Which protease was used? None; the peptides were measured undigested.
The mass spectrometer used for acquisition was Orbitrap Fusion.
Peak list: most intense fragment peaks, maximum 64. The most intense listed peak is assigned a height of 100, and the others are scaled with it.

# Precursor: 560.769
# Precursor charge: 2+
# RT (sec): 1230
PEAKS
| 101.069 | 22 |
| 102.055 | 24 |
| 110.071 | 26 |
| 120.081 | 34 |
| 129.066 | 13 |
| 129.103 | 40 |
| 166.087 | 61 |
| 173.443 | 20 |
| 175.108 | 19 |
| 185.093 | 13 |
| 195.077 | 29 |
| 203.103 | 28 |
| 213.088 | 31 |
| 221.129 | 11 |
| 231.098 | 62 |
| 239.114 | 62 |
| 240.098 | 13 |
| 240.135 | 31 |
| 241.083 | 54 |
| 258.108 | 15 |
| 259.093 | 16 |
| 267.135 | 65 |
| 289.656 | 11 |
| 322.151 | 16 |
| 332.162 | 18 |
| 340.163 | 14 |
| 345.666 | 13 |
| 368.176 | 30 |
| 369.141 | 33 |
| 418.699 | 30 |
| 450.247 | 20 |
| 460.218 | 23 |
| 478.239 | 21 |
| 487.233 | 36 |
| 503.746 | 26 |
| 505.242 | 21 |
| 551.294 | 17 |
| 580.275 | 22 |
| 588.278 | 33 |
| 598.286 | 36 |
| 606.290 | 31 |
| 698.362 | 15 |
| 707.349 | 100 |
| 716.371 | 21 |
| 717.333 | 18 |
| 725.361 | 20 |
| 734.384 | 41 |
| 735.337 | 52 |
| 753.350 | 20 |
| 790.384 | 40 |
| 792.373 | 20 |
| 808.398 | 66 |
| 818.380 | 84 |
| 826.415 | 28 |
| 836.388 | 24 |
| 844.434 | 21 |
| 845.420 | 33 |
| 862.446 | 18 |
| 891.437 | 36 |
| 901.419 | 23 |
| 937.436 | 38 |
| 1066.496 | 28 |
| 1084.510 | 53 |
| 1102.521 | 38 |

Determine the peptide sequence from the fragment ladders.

The uncharged mass of the precursor at m/z 560.769 (2+) is 1119.523 Da.

With water plus a proton (19.018) as the starting point, the y ladder from the C-terminus reads:
y1 166.087: +147.069 = F
y2 267.135: +101.048 = T
y4 505.242: +238.107 = a gap that may be H + T (this step gives no order)
y5 606.290: +101.048 = T
y6 734.384: +128.094 = K
y7 862.446: +128.062 = Q
Delta mass, final y ion to intact peptide (MH+): 258.08 = a gap consistent with E + E

b series | from N-terminus | start H+ (1.007):
b2 259.093: +258.086 = a gap consistent with E + E
b? 753.350: +494.257 = a gap of unknown composition
The whole peptide (MH+ - H2O) lies 349.17 above the last b ion, matching a gap of unknown composition

Between the cleavages of b 753.350 and y 505.242, by the precursor mass: 137.05 = H
Between the cleavages of b 753.350 and y 267.135, by the precursor mass: 101.05 = T

Partial sequence: (258.086 Da)QKTHTTF.

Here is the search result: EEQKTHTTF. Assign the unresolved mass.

The gap of 258.086 is EE, calculated 258.085.
Whole peptide: calculated 1119.520 Da, measured 1119.523.

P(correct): 0.99
Annotated peaks: 267.14 (y2), 231.10 (a2), 239.11 (internal-TH), 166.09 (y1), 241.08 (b2-18), 735.34 (b6-18), 734.38 (y6), 937.44 (b8-18), 487.23 (y4-18), 598.29 (b5-18), 120.08 (imm(F)), 588.28 (y5-18), 845.42 (y7-17), 369.14 (b3-18), 606.29 (y5), 418.70 (b7-18(2+)), 203.10 (internal-TT), 110.07 (imm(H)), 836.39 (b7-18), 102.06 (a1), 844.43 (y7-18), 716.37 (y6-18), 505.24 (y4), 725.36 (a6), 753.35 (b6), 175.11 (internal-TT-28), 862.45 (y7), 259.09 (b2), 322.15 (internal-THT-18), 258.11 (internal-EQ), 340.16 (internal-THT), 185.09 (internal-TT-18), 240.10 (internal-EQ-18)